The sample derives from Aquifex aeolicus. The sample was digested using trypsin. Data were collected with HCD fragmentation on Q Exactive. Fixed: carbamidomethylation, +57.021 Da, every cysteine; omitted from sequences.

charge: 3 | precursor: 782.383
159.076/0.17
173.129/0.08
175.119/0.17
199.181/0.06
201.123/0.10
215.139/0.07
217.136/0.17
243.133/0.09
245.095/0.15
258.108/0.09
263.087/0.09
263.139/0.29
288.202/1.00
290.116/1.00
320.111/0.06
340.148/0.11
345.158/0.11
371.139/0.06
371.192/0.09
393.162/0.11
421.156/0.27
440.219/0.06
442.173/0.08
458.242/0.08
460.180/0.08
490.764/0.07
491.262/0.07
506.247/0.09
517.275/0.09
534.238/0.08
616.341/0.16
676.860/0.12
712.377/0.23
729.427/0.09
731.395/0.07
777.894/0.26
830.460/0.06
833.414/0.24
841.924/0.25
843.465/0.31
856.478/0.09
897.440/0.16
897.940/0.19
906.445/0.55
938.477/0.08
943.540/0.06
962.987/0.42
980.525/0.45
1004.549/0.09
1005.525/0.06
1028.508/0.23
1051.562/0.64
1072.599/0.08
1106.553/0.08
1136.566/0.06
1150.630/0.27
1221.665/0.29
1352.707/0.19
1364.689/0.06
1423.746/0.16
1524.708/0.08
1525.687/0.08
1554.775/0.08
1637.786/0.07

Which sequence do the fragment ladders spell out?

The precursor sits at m/z 782.383 with charge 3+, so the neutral mass is 2344.127 Da.

y fragments, read from the C-terminus, starting with one water and one proton (19.018):
y1 175.119: +156.101 = R
y2 288.202: +113.083 = L/I
y4 517.275: +229.073 = maybe D + N; order not shown
y5 616.341: +99.066 = V
y6 729.427: +113.086 = L/I
y7 843.465: +114.038 = N
y8 980.525: +137.060 = H
y9 1051.562: +71.037 = A
y10 1150.630: +99.068 = V
y11 1221.665: +71.035 = A
y12 1352.707: +131.042 = M
y13 1423.746: +71.039 = A
y14 1554.775: +131.029 = M
Last y -> MH+ (whole peptide): 790.36 = an unread stretch

b ions read from the N-terminal end; the starting point is a proton (1.007):
b2 159.076: +158.069 = maybe A + S, or G + T; order not shown
b3 290.116: +131.040 = M
b4 421.156: +131.040 = M
b5 534.238: +113.082 = L/I

From b 534.238, y 1554.775 and the neutral mass: 257.13 = maybe A + W, or E + K; order not shown

Partial sequence: [158.069]MML[257.13]MAMAVAHNLV[229.073]LR. Leu and Ile weigh the same, so both are written L.

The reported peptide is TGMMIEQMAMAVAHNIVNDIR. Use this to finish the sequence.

Gap 158.069 -> TG (158.069)
Gap 257.13 -> EQ (257.101)
Gap 229.073 -> ND (229.070)
Its calculated mass is 2344.116 Da, and the precursor gives 2344.127.

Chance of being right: 99%
Peak identities:
- y1 +R, 175.119
- y2 +I, 288.202
- y4 +ND, 517.275
- y5 +V, 616.341
- y6 +I, 729.427
- y7 +N, 843.465
- y8 +H, 980.525
- y8^2, 490.764
- y9 +A, 1051.562
- y10 +V, 1150.630
- y11 +A, 1221.665
- y12 +M, 1352.707
- y12^2, 676.860
- y13 +A, 1423.746
- y13^2, 712.377
- y14 +M, 1554.775
- y14^2, 777.894
- y15^2 +Q, 841.924
- y16^2 +E, 906.445
- y17^2 +I, 962.987
- y18^2 +M, 1028.508
- b2 +TG, 159.076
- b3 +M, 290.116
- b4 +M, 421.156
- b5 +I, 534.238
- y15-NH3^2, 833.414
- y16-H2O^2, 897.440
- y16-NH3^2, 897.940
- a4, 393.162
- a5, 506.247
- IE-CO internal, 215.139
- IE internal, 243.133
- EQ internal, 258.108
- MM internal, 263.087
- GMM internal, 320.111
- IEQ internal, 371.192
- y8^2 isotope, 491.262